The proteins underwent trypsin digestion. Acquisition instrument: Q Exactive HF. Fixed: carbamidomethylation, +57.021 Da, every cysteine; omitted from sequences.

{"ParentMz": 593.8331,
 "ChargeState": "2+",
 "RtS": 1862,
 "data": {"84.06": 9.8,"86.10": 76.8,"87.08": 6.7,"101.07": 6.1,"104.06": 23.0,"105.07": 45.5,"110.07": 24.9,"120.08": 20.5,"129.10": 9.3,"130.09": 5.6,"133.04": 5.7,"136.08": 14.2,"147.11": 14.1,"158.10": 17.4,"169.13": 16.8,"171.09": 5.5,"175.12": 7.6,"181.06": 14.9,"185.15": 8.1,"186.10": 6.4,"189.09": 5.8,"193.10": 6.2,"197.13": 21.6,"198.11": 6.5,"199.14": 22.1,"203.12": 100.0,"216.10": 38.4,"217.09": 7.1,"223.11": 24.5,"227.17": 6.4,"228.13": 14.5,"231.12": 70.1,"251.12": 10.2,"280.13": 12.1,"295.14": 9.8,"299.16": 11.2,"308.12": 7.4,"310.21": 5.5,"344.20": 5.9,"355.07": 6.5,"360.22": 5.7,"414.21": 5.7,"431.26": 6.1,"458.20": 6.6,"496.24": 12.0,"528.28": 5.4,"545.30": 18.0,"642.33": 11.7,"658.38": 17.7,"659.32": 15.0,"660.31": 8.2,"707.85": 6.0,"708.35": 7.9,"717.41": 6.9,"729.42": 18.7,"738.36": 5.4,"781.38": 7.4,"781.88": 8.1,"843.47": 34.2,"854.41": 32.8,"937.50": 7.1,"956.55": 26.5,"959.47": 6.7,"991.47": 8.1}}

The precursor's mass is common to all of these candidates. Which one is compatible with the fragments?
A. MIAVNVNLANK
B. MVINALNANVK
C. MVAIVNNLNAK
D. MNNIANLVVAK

B: MVINALNANVK. b and y ions matched to peaks: 2 for A, 10 for B, 3 for C and 1 for D.

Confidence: very high
Fragment matches: immonium L/I 86.10 | y1-NH3 130.09 | y1 147.11 | a2 203.12 | internal IN 228.13 | b2 231.12 | b3 344.20 | y3 360.22 | y4 431.26 | y5 545.30 | y6 658.38 | y7 729.42 | y8 843.47 | y9 956.55
Likely interfering peptide: SQFFYIHPDNPQQR (3+), giving y1 175.12 | b2 216.10 | y4 528.28 | y5 642.33 | y7 854.41 | y8 991.47